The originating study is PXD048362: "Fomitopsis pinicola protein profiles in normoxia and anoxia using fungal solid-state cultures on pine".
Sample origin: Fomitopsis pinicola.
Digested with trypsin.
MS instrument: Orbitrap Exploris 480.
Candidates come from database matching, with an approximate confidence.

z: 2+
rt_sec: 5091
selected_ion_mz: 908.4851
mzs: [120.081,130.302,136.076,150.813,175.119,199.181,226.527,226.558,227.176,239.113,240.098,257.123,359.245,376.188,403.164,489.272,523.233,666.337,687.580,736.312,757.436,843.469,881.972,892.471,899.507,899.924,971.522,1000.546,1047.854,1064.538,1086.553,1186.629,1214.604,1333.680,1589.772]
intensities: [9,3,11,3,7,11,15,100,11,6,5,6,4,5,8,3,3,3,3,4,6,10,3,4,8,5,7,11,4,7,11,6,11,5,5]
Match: LIFDLQDQGGEQLALR 0.99
PTMs: none
Chemical formula: C80H130N22O26
Monoisotopic mass: 1814.9527 Da
Explained intensity: 29%
Backbone bonds with an ion: 8 of 15
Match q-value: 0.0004
Neutral mass: 1814.956 Da
Residues whose order the peaks leave open: F3-D4, G9-L13, A14-L15
Ion assignments: 175.119 -> y1, 359.245 -> y3, 843.469 -> y8, 971.522 -> y9, 1086.553 -> y10, 1214.604 -> y11, 1589.772 -> y14, 227.176 -> b2, 489.272 -> b4, 199.181 -> a2, 376.188 -> IFD internal, 120.081 -> imm. F